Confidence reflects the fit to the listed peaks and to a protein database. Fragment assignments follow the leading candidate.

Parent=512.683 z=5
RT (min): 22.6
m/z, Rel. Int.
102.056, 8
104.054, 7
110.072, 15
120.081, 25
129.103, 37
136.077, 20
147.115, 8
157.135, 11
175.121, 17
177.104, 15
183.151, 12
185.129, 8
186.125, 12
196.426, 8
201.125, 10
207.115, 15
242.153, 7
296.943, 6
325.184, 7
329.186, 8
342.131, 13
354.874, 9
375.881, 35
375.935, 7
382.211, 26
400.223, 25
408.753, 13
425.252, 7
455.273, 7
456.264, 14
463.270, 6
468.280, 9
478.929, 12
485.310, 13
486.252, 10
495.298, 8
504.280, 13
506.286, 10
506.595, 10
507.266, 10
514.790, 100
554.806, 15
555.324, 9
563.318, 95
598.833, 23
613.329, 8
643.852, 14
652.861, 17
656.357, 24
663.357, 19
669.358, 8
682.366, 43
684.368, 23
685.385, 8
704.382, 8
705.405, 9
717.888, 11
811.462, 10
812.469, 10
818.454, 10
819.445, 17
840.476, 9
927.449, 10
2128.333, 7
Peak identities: {"102.056": "imm(E)", "104.054": "imm(M)", "157.135": "internal-LA-CO", "175.121": "y(1)", "185.129": "internal-LA", "342.131": "internal-PED", "375.881": "y(10)+++", "408.753": "y(7)++", "455.273": "b(8)++", "456.264": "b(4)", "478.929": "b(13)+++", "506.286": "y(9)-NH3++", "514.790": "y(9)++", "554.806": "y(10)-NH3++", "555.324": "b(5)", "563.318": "y(10)++", "598.833": "y(11)++", "656.357": "y(12)++", "682.366": "b(12)++", "684.368": "b(6)", "717.888": "b(13)++", "812.469": "b(7)"}
Peptide matches:
1) ARDLVEKPLPEDAPPDRLAIMGR, fairly high, 90%
Modifications: none
Monoisotopic mass: 2558.3639 Da
Matched intensity: 50%
Backbone bonds with an ion: 11 of 22
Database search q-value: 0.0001
From protein: UTP--glucose-1-phosphate uridylyltransferase (DEACI_0267, A0A8S0WVJ6)
Location: 185-207
Species: Acididesulfobacillus acetoxydans
Measured neutral mass: 2558.379 Da
Residues whose order the peaks leave open: A1-L4, L9-E11, P15-D16, R17-G22

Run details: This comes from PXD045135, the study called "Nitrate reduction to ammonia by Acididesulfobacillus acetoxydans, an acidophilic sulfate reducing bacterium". Organism of origin: Acididesulfobacillus acetoxydans. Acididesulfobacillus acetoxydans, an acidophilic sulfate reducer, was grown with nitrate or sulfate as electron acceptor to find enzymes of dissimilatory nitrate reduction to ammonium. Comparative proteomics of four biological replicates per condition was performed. Conditions of this sample: strain: DSM 29876; material: cells; medium: anoxic basal medium with glycerol and yeast extract; time: mid-exponential phase; treatment: sulfate as electron acceptor (20 mM sulfate). The sample was digested using trypsin. The measurements used Orbitrap Exploris 480 as the mass spectrometer and HCD for fragmentation.